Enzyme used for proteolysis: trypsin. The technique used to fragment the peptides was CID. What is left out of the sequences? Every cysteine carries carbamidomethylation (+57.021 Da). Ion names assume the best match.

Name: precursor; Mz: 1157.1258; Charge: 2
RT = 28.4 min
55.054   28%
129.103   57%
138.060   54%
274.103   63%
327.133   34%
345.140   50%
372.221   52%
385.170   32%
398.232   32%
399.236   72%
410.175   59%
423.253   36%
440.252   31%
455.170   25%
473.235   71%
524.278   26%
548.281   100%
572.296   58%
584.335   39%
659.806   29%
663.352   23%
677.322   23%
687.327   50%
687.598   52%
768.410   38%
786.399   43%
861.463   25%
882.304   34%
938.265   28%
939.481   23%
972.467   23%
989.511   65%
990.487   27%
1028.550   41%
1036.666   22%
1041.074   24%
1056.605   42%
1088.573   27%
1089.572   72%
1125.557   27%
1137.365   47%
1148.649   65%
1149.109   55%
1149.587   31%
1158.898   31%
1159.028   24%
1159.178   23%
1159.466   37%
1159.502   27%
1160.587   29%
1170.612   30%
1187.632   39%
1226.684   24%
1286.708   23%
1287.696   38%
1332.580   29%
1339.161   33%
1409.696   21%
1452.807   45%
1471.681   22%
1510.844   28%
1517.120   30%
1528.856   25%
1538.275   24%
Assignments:
mz,ion
129.103,y1-H2O
274.103,b3
327.133,b4-H2O
345.140,b4
473.235,b5
548.281,y4
677.322,y5
687.327,b7
786.399,b8
989.511,y8
1088.573,y9
1170.612,y10-NH3
1187.632,y10
1286.708,y11
1452.807,b14
ID: SDAAKVDVQLVVVQLAETNWK (firm, 99%)
Elemental formula: C103H169N27O33
Calculated monoisotopic mass: 2312.2376 Da
Precursor mass error: -0.2 ppm
Bonds covered: 12 of 20
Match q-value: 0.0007
Precursor neutral mass: 2312.237 Da